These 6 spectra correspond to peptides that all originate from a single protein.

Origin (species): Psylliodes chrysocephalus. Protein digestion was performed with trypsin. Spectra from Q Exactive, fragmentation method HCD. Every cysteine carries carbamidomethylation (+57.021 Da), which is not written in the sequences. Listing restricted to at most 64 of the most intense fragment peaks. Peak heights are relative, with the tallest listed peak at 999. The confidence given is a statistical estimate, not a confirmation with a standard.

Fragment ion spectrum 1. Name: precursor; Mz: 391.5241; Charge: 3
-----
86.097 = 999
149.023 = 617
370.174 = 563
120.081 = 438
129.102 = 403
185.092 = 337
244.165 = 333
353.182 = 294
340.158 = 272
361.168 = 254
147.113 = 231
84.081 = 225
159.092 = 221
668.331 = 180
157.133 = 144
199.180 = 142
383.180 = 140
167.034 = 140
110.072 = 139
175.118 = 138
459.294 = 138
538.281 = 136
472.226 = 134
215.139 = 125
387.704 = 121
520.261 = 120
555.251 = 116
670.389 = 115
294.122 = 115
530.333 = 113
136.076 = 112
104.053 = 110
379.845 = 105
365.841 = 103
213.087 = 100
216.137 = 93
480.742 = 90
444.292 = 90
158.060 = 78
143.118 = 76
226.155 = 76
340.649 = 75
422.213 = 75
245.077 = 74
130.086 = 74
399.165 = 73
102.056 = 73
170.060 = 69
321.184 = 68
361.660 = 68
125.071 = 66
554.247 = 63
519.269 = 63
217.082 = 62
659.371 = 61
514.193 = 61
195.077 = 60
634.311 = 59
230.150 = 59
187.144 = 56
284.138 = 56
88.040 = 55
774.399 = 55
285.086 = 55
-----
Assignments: 147.113 is y1 +K; 244.165 is y2 +P; 459.294 is y4 +SK; 230.150 is y4^2; 530.333 is y5 +A; 659.371 is y6 +E; 774.399 is y7 +D; 387.704 is y7^2; 480.742 is y8^2 +W; 353.182 is y9^3 +P; 213.087 is b2 +DP; 399.165 is b3 +W; 514.193 is b4 +D; 129.102 is y1-H2O; 130.086 is y1-NH3; 226.155 is y2-H2O; 321.184 is y6-H2O^2; 472.226 is y8-NH3^2; 520.261 is y9-H2O^2; 195.077 is b2-H2O; 88.040 is a1; 185.092 is a2; 84.081 is imm K-NH3; 102.056 is imm E; 159.092 is imm W
First choice: DPWDEASKPK
P(correct): 99%

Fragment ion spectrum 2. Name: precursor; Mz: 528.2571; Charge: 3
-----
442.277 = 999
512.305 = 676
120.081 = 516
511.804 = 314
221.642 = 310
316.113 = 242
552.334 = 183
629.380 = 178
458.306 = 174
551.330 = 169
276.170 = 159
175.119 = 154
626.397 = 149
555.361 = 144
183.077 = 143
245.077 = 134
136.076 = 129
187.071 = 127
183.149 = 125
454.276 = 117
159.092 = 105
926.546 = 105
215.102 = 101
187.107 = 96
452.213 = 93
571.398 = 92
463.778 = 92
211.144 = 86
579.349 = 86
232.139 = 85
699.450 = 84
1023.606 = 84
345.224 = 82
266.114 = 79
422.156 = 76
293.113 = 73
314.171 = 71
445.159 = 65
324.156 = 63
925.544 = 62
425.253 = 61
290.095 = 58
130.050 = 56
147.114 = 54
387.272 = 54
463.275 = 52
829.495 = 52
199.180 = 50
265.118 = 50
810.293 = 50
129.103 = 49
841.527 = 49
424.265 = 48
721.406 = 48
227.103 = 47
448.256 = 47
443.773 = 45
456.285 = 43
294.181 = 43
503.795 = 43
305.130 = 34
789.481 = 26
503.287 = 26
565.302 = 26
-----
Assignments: 175.119 is y1 +R; 232.139 is y2 +G; 345.224 is y3 +I; 442.277 is y4 +P; 221.642 is y4^2; 555.361 is y5 +L; 626.397 is y6 +A; 293.113 is b2 +YE; 422.156 is b3 +E; 810.293 is b6 +WDS; 424.265 is y4-H2O; 425.253 is y4-NH3; 265.118 is a2; 120.081 is imm F; 136.076 is imm Y; 159.092 is imm W
First choice: YEEWDSFALPIGR
P(correct): 99%

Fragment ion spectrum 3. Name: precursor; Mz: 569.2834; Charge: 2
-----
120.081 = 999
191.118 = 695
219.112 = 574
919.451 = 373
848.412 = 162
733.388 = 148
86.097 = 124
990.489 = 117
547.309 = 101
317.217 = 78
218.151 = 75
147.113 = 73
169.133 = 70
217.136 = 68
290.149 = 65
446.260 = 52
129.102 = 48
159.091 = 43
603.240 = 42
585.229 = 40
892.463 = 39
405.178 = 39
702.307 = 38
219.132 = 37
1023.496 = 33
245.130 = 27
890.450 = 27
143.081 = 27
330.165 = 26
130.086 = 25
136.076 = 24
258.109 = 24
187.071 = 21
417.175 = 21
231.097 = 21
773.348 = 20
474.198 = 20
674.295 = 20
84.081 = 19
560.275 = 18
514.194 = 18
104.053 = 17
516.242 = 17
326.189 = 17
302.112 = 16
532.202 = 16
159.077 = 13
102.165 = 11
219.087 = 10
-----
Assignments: 147.113 is y1 +K; 218.151 is y2 +A; 317.217 is y3 +V; 446.260 is y4 +E; 547.309 is y5 +T; 733.388 is y6 +W; 848.412 is y7 +D; 919.451 is y8 +A; 990.489 is y9 +A; 219.112 is b2 +FA; 290.149 is b3 +A; 405.178 is b4 +D; 129.102 is y1-H2O; 130.086 is y1-NH3; 674.295 is b6-H2O; 191.118 is a2; 560.275 is precursor-H2O^2; 143.081 is int AA; 159.077 is int AD-CO; 187.071 is int AD; 231.097 is int TE; 258.109 is int AAD; 302.112 is int DW; 330.165 is int TEV; 417.175 is int WTE; 474.198 is int ADWT; 516.242 is int WTEV; 532.202 is int DWTE; 84.081 is imm K-NH3; 120.081 is imm F; 159.091 is imm W
First choice: FAADWTEVAK
P(correct): 99%

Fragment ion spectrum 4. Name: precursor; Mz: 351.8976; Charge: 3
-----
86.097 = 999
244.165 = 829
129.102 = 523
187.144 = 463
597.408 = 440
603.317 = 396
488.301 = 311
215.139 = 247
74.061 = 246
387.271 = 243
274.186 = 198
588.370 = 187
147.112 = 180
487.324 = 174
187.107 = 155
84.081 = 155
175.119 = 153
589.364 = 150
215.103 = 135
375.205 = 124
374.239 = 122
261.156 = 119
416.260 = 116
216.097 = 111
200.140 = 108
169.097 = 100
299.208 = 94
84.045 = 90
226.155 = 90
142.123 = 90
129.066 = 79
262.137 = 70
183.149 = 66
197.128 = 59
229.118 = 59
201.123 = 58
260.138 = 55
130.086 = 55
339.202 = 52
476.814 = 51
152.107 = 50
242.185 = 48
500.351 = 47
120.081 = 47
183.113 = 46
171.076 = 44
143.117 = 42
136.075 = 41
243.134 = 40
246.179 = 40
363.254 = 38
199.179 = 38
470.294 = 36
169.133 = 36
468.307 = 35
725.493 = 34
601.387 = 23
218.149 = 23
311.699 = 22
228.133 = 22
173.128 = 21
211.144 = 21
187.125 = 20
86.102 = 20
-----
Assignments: 175.119 is y1 +R; 274.186 is y2 +V; 387.271 is y3 +I; 500.351 is y4 +I; 597.408 is y5 +P; 299.208 is y5^2; 725.493 is y6 +K; 363.254 is y6^2; 476.814 is y8^2 +NL; 216.097 is b2 +TN; 468.307 is y8-NH3^2; 74.061 is a1; 84.081 is imm K-NH3; 86.097 is imm L/I
First choice: TNLKPIIVR
P(correct): 99%

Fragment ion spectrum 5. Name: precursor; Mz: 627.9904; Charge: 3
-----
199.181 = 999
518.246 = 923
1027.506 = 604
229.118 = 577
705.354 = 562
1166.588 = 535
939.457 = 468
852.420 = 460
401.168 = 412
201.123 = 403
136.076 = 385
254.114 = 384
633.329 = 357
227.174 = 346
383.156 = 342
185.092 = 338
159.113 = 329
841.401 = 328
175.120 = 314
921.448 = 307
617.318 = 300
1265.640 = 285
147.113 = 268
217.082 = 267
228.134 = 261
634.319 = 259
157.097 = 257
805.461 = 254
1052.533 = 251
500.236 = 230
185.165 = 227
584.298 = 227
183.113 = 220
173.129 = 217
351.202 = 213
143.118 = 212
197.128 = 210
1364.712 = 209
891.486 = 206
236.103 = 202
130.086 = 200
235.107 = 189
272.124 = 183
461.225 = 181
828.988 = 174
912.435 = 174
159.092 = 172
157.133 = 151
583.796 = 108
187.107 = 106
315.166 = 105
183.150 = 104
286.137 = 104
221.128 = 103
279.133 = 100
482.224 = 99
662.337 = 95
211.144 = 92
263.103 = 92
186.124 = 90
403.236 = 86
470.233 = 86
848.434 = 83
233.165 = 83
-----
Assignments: 518.246 is y5; 617.318 is y6 +V; 186.124 is b2 +KG; 315.166 is b3 +E; 634.319 is b6 +TFA; 705.354 is b7 +A; 852.420 is b8 +F; 939.457 is b9 +S; 470.233 is b9^2; 1052.533 is b10 +L; 1166.588 is b11 +N; 583.796 is b11^2; 1265.640 is b12 +V; 633.329 is b12^2; 1364.712 is b13 +V; 229.118 is y2-H2O; 500.236 is y5-H2O; 921.448 is b9-H2O; 461.225 is b9-H2O^2; 254.114 is int PSS-H2O; 272.124 is int PSS; 401.168 is int PSSE
First choice: KGETFAAFSLNVVPSSEV
P(correct): 99%

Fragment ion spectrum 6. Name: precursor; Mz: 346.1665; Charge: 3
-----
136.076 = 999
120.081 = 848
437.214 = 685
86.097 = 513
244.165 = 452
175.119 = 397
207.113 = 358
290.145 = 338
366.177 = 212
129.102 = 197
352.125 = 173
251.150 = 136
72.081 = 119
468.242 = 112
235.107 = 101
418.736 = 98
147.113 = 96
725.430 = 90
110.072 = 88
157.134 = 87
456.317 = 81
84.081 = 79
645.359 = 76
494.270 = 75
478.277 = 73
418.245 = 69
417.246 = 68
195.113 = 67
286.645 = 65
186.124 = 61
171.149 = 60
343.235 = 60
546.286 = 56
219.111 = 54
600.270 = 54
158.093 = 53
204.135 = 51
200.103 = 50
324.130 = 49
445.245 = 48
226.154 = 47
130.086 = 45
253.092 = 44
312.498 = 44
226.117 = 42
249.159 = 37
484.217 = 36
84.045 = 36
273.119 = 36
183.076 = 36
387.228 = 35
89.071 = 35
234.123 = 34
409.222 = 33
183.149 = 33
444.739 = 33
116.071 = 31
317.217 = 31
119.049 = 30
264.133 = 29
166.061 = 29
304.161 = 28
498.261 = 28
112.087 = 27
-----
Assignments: 175.119 is y1 +R; 290.145 is y2 +D; 251.150 is b2 +IH; 366.177 is b3 +D; 437.214 is b4 +A; 219.111 is b4^2; 158.093 is y1-NH3; 273.119 is y2-NH3; 409.222 is a4; 207.113 is int AY-CO; 235.107 is int AY; 253.092 is int HD; 324.130 is int HDA; 86.097 is imm L/I; 110.072 is imm H; 112.087 is imm R-NH3; 120.081 is imm F; 136.076 is imm Y
First choice: IHDAYFDR
P(correct): 99%

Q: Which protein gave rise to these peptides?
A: non-specific serine/threonine protein kinase (PSYICH_LOCUS4557, A0A9P0CR31).